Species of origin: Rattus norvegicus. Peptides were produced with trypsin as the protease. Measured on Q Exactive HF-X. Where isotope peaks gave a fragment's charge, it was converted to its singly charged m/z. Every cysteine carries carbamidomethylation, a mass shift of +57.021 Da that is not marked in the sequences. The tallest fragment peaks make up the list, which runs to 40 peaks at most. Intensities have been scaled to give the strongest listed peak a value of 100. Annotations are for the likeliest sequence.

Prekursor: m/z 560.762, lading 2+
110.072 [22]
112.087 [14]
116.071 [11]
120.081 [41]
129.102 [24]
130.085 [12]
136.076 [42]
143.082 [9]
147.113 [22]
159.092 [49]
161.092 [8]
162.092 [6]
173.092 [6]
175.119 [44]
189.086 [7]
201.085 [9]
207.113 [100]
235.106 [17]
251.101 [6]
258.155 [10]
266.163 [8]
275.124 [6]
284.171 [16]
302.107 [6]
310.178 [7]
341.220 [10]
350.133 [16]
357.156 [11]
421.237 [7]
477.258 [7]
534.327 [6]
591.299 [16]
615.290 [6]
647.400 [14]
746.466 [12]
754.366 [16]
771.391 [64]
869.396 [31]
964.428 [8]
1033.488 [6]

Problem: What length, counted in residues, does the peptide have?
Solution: It has 8 residues.

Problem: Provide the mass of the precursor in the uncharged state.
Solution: Mass (neutral) 1119.509 Da, computed as (m/z − 1.00728) × 2.

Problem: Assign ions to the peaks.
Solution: 175.119 -> y1; 771.391 -> y5; 1033.488 -> y7; 235.106 -> b2; 350.133 -> b3; 477.258 -> y3-NH3; 591.299 -> y4-NH3; 754.366 -> y5-NH3; 869.396 -> y6-NH3; 207.113 -> a2; 112.087 -> R-NH3 immonium; 120.081 -> F immonium; 136.076 -> Y immonium

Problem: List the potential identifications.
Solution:
1. SFDYNYRR	fairly confident